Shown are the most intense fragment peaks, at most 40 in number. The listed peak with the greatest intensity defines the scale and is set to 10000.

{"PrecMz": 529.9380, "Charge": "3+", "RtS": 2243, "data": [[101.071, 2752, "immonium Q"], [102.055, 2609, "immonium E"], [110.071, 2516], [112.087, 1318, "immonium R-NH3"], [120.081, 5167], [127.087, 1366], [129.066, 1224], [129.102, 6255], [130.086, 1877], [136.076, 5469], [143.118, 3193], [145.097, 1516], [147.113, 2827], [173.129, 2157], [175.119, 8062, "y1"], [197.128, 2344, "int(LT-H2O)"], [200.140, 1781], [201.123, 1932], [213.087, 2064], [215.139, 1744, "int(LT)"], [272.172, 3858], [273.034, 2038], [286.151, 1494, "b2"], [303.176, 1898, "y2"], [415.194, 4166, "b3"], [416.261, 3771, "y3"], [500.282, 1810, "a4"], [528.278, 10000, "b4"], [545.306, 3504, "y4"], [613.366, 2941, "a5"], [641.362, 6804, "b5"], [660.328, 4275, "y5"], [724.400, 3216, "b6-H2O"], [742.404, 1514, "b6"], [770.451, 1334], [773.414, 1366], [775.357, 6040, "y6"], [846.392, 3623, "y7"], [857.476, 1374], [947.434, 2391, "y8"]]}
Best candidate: REELLTADDELQR
How sure: 0.99
Modified residues: none
Molecular formula: C65H110N20O26
Calculated mass: 1586.7900 Da
Share of listed intensity explained: 61%
Residues whose order the peaks leave open: R1-E2

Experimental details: enzyme=trypsin. Run on Q Exactive, fragmented with HCD.